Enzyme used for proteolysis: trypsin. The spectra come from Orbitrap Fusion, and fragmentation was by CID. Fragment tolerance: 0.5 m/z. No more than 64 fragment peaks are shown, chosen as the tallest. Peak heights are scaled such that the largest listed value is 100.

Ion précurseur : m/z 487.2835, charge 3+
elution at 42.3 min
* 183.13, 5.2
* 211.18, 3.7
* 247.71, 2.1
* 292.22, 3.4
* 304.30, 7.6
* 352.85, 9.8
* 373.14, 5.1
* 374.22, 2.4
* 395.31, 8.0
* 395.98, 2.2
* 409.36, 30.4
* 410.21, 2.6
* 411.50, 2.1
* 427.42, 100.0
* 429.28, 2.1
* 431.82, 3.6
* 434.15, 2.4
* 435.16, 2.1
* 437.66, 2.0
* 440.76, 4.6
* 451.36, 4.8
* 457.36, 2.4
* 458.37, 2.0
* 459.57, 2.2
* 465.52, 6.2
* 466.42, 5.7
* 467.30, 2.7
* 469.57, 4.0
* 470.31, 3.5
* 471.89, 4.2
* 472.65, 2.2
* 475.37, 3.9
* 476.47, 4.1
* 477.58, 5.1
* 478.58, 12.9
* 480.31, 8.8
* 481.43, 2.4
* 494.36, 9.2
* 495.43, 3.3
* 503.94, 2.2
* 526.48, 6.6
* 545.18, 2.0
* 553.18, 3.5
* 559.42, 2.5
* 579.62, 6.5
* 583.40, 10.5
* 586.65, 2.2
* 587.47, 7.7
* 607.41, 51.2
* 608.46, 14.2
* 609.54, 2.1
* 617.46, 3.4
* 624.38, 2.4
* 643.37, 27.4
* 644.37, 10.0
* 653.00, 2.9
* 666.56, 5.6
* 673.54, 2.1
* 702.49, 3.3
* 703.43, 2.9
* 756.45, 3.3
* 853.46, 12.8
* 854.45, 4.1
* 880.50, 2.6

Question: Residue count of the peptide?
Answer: Its length is 12 residues.

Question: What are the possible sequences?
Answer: IRSHLPIYAFSR, 99%

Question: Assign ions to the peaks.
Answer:
- y4, 480.31
- y5 +Y, 643.37
- y6 +I, 756.45
- y7 +P, 853.46
- y7^2+, 427.42
- b4, 494.36
- b5 +L, 607.41
- b6^2+ +P, 352.85
- y3 or b7^2+, 409.36
- y4 M+1, 481.43
- b4 M+1, 495.43
- b5 M+1, 608.46
- y5 M+1, 644.37
- y7 M+1, 854.45